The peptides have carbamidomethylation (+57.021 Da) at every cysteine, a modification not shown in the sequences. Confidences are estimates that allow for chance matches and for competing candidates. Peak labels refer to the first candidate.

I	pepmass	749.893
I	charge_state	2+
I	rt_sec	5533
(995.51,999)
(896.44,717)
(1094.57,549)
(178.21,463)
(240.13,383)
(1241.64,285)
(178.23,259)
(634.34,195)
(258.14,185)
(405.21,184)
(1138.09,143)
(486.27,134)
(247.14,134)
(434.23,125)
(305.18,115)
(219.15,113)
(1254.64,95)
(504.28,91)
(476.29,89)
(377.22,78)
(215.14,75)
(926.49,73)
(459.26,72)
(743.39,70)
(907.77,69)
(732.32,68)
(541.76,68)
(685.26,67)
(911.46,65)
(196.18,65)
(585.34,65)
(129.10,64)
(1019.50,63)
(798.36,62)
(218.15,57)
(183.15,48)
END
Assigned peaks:
m/z 218.15: y2 +AK
m/z 305.18: y3 +S
m/z 434.23: y4 +E
m/z 634.34: y6 +SI
m/z 896.44: y8 +FD
m/z 995.51: y9 +V
m/z 1094.57: y10 +V
m/z 1241.64: y11 +F
m/z 258.14: b3 +GSI
m/z 405.21: b4 +F
m/z 504.28: b5 +V
m/z 129.10: y1-H2O
m/z 240.13: b3-H2O
m/z 486.27: b5-H2O
m/z 585.34: b6-H2O
m/z 377.22: a4
m/z 476.29: a5
m/z 219.15: internal FV-CO
m/z 247.14: internal FV
Leading candidate: GSIFVVFDSIESAK
Chance of being right: 99%
Modified residues: none
Molecular formula: C69H107N15O22
Calculated monoisotopic mass: 1497.7715 Da
Intensity explained: 71%
Cleavages seen: 8 of 13
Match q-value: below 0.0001
Organism: Homo sapiens
Observed mass: 1497.771 Da
Residues whose order the peaks leave open: G1-I3, F7-D8, S9-I10, A13-K14

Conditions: Taxon: Homo sapiens. Sample conditions: strain: HEK293T; material: cells; genotype: mysterin wild type overexpression; extract: K-ε-GG ubiquitin remnant peptide enrichment. Protein digestion was performed with trypsin. Note that the data were acquired on Orbitrap Fusion Lumos with HCD fragmentation.